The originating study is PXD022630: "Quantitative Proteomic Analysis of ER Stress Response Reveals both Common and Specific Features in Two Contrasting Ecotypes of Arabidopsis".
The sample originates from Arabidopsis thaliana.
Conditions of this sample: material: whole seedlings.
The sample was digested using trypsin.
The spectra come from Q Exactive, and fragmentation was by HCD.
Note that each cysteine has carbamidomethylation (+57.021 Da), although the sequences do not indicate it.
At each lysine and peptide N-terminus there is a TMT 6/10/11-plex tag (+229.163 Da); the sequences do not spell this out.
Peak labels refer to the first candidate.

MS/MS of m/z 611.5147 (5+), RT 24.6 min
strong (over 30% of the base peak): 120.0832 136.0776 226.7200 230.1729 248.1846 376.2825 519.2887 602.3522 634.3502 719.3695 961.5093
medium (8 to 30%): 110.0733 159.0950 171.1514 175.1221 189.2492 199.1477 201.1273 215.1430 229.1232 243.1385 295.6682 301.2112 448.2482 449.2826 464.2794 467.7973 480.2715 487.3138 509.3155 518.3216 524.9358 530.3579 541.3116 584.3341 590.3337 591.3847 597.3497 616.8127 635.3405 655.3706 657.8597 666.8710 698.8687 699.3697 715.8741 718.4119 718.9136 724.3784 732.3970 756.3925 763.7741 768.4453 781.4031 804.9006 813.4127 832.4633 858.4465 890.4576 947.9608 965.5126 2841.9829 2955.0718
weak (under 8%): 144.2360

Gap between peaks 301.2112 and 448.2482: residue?
The difference is 147.0370, which corresponds to methionine (M) with oxidation, residue mass 147.0354.

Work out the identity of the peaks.
ion	m/z
imm. F	120.0832
tag ion	230.1729
b(1)	301.2112
y(1)	376.2825
b(2)	448.2482
y(6)(2+)	467.7973
y(7)-CH4SO(2+)	509.3155
b(3)	519.2887
y(3)	530.3579
y(7)(2+)	541.3116
b(4)	590.3337
y(9)-CH4SO(2+)	602.3522
y(9)(2+)	634.3502
b(5)-CH4SO	655.3706
y(10)-CH4SO(2+)	666.8710
y(10)(2+)	698.8687
y(10)(2+) isotope	699.3697
b(5)	719.3695
y(11)-CH4SO(2+)	724.3784
y(11)(2+)	756.3925
y(12)-CH4SO(2+)	781.4031
y(12)-NH3(2+)	804.9006
y(12)(2+)	813.4127
b(6)	832.4633
y(14)-CH4SO(2+)	858.4465
y(14)(2+)	890.4576
y(15)(2+)	947.9608
b(7)	961.5093

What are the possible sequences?
1) AM[Oxidation]AAEIEVVDGPNDEGEM[Oxidation]FTRPGK (confidence 99%)